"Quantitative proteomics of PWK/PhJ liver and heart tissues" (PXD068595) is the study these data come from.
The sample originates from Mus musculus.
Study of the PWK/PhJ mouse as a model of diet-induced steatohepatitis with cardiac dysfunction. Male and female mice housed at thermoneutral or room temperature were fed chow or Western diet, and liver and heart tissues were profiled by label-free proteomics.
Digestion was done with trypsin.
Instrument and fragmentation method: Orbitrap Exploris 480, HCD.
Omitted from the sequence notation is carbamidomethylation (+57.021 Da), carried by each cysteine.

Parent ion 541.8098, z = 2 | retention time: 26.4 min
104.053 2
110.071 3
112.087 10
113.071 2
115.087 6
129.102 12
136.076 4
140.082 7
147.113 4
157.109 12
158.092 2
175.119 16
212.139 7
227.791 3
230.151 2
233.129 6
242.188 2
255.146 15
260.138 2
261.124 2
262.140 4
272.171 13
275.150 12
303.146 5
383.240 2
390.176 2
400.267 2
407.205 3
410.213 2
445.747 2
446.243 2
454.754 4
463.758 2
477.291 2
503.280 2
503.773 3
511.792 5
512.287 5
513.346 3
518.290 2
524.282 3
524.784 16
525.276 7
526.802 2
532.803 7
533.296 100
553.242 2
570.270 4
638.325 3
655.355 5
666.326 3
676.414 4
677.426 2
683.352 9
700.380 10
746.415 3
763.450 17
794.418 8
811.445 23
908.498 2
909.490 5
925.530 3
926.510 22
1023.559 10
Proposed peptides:
* RYSYLKPR - almost certain
Mods: none
Elemental formula: C50H79N15O12
Calculated mass: 1081.6033 Da
Precursor error: +1.6 ppm
Explained intensity: 68%
Backbone bonds with an ion: 7 of 7
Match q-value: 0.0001
Protein: ATP synthase F(0) complex subunit e, mitochondrial (Atp5me, Q06185)
Fragment assignments:
104.053 2 ?
110.071 3 ?
112.087 10 immonium R-NH3
113.071 2 ?
115.087 6 ?
129.102 12 ?
136.076 4 immonium Y
140.082 7 ?
147.113 4 ?
157.109 12 y1-H2O
158.092 2 y1-NH3
175.119 16 y1
212.139 7 ?
227.791 3 ?
230.151 2 ?
233.129 6 ?
242.188 2 internal LK
255.146 15 y2-NH3
260.138 2 ?
261.124 2 ?
262.140 4 ?
272.171 13 y2
275.150 12 ?
303.146 5 b2-NH3
383.240 2 y3-NH3
390.176 2 b3-NH3
400.267 2 y3
407.205 3 b3
410.213 2 ?
445.747 2 b7-H2O^2+
446.243 2 b7-NH3^2+
454.754 4 b7^2+
463.758 2 y7^2+
477.291 2 ?
503.280 2 ?
503.773 3 ?
511.792 5 ?
512.287 5 ?
513.346 3 y4
518.290 2 ?
524.282 3 ?
524.784 16 ?
525.276 7 ?
526.802 2 ?
532.803 7 parent-H2O^2+
533.296 100 parent-NH3^2+
553.242 2 b4-NH3
570.270 4 b4
638.325 3 ?
655.355 5 a5
666.326 3 b5-NH3
676.414 4 y5
677.426 2 ?
683.352 9 b5
700.380 10 ?
746.415 3 y6-NH3
763.450 17 y6
794.418 8 b6-NH3
811.445 23 b6
908.498 2 b7
909.490 5 y7-NH3
925.530 3 ?
926.510 22 y7
1023.559 10 ?